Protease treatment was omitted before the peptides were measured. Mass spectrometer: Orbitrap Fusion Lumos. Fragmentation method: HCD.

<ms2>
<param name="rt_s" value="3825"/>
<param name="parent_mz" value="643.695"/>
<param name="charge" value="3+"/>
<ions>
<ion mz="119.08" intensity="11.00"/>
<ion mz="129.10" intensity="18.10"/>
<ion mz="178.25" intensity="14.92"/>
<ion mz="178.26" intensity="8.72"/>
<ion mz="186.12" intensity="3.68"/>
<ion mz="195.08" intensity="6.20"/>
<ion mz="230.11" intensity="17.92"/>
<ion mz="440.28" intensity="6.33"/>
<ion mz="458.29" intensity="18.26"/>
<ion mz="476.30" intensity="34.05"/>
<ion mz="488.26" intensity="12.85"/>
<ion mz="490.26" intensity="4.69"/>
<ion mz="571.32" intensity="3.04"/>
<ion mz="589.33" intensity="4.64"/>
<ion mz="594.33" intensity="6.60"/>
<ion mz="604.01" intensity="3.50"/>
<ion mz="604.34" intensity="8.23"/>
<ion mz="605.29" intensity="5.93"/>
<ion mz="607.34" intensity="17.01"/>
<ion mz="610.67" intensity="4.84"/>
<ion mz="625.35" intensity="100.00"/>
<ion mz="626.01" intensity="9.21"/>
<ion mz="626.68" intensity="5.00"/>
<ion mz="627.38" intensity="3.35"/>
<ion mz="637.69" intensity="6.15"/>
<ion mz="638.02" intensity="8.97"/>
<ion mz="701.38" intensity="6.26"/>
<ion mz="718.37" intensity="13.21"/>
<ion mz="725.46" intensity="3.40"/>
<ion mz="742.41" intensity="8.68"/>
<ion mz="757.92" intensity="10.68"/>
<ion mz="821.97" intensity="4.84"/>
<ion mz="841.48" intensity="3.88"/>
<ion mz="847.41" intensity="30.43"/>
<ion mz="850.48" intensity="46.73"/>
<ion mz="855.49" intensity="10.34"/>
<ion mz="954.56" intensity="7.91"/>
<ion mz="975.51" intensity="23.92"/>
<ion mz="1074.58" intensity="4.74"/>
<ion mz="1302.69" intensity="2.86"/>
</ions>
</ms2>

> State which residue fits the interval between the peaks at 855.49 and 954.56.
Gap of 99.07 observed, consistent with residue mass 99.07 for valine (V).

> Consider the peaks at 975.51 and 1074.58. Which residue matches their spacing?
gap=99.07; residue=valine (V); residue mass=99.07

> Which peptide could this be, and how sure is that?
- TQGKIVDLVKELDRDTV | firm

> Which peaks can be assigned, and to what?
y15²⁺ 850.48
y7 847.41
y8 975.51
b2 230.11
y6 718.37
y8²⁺ 488.26
y13²⁺ 757.92
b8 855.49
p-NH3³⁺ 638.02
b7 742.41
b9 954.56
y10²⁺ 594.33
y12²⁺ 701.38
p-H2O³⁺ 637.69
y5 605.29
y14²⁺ 821.97
y9 1074.58
y4 490.26
y15-H2O²⁺ 841.48
internal-GK 186.12
b6 627.38
y11 1302.69

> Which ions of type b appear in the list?
b2, b6, b7, b8 and b9.

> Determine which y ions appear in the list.
y4, y5, y6, y7, y8, y9, y10, y11, y12, y13, y14 and y15.

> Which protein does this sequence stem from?
Alpha-1-antitrypsin (SERPINA1, P01009), residues 189 to 205.

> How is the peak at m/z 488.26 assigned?
You are looking at y8²⁺ at m/z 488.26, which corresponds to the last 8 residues (KELDRDTV), charge 2+.